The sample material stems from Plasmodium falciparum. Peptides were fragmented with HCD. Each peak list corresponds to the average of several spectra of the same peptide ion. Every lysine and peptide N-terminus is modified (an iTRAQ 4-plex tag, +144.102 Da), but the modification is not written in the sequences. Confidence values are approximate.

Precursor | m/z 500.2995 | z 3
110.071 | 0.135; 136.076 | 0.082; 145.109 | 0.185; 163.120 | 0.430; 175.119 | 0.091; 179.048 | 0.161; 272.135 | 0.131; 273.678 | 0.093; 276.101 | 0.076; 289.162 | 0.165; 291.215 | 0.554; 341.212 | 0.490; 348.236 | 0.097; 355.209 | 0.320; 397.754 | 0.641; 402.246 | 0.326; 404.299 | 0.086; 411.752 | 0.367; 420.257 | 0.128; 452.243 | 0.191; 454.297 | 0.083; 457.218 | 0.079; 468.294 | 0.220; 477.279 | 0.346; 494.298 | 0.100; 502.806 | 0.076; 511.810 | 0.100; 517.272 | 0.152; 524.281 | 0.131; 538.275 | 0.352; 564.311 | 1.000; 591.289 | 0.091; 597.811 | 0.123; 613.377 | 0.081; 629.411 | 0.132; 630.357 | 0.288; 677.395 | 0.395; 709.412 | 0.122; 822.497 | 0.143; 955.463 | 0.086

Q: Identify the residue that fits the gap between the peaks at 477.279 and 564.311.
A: A gap of 87.032 fits serine (S), residue mass 87.032.

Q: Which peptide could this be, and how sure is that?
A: EKYLLSGEK
Estimated confidence: 99%

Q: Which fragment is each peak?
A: 564.31 = y4 | 291.22 = y1 | 677.40 = y5 | 411.75 = b4++ | 477.28 = y3 | 402.25 = y2-H2O | 355.21 = b3++ | 468.29 = b5++ | 145.11 = intact tag | 822.50 = b4 | 420.26 = y2 | 709.41 = b3 | 494.30 = precursor-H2O+++ | 511.81 = b6++ | 273.68 = b2++ | 136.08 = Y immonium | 613.38 = y8++ | 502.81 = b6-H2O++

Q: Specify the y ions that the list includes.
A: y1, y2, y3, y4, y5 and y8.

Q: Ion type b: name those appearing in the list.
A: b2, b3, b4, b5 and b6.

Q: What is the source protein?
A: Merozoite surface protein P41 (PF41, Q8I1Y0), residues 30 to 38.